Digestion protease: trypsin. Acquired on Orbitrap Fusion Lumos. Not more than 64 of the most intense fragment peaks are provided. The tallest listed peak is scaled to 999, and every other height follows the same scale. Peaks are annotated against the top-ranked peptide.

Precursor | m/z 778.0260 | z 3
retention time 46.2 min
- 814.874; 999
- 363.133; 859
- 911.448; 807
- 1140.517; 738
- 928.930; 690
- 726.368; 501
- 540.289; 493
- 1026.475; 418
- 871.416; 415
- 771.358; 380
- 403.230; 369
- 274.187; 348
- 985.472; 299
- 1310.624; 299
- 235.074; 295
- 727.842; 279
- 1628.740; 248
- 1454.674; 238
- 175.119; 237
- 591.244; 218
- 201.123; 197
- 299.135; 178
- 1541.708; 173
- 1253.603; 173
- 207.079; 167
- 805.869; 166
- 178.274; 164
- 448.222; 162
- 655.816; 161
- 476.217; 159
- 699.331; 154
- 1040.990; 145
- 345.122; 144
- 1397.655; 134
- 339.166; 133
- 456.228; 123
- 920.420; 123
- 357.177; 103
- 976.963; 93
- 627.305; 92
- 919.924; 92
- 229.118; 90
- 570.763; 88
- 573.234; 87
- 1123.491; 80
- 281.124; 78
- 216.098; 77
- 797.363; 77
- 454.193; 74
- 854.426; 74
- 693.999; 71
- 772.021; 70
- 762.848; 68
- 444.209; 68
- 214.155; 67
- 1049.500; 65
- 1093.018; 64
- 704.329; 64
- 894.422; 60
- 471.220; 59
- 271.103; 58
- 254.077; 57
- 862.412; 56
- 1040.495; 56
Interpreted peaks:
175.119  y(1)
201.123  internal IS
207.079  a(2)
216.098  internal SQ
229.118  internal ID
235.074  b(2)
274.187  y(2)
299.135  b(3)-CH4SO
345.122  b(3)-H2O
357.177  internal QID
363.133  b(3)
403.230  y(3)
444.209  internal SQID
448.222  a(4)
456.228  y(7)²⁺
476.217  b(4)
540.289  y(4)
570.763  y(9)²⁺
573.234  b(5)-H2O
591.244  b(5)
627.305  y(10)²⁺
655.816  y(11)²⁺
699.331  y(12)²⁺
704.329  b(6)
726.368  y(5)
727.842  y(13)²⁺
762.848  y(14)-NH3²⁺
771.358  y(14)²⁺
772.021  parent-H2O³⁺
805.869  y(15)-H2O²⁺
814.874  y(15)²⁺
854.426  y(6)
862.412  y(16)-H2O²⁺
871.416  y(16)²⁺
894.422  y(7)-NH3
911.448  y(7)
919.924  y(17)-H2O²⁺
920.420  y(17)-NH3²⁺
928.930  y(17)²⁺
976.963  y(18)-NH3²⁺
985.472  y(18)²⁺
1026.475  y(8)
1040.495  y(19)-H2O²⁺
1040.990  y(19)-NH3²⁺
1049.500  y(19)²⁺
1093.018  y(20)²⁺
1123.491  y(9)-NH3
1140.517  y(9)
1253.603  y(10)
1310.624  y(11)
1397.655  y(12)
1454.674  y(13)
1541.708  y(14)
1628.740  y(15)
Proposed peptides: {"M[Oxidation]SQIDISSGSGLNDGQWHEVR": "firm"}
Modifications: oxidation on M1; Elemental formula: C96H150N30O36S; Monoisotopic mass: 2331.0550 Da; Precursor mass error: +0.5 ppm; Observed mass: 2331.056 Da; Stretches of unproven order: none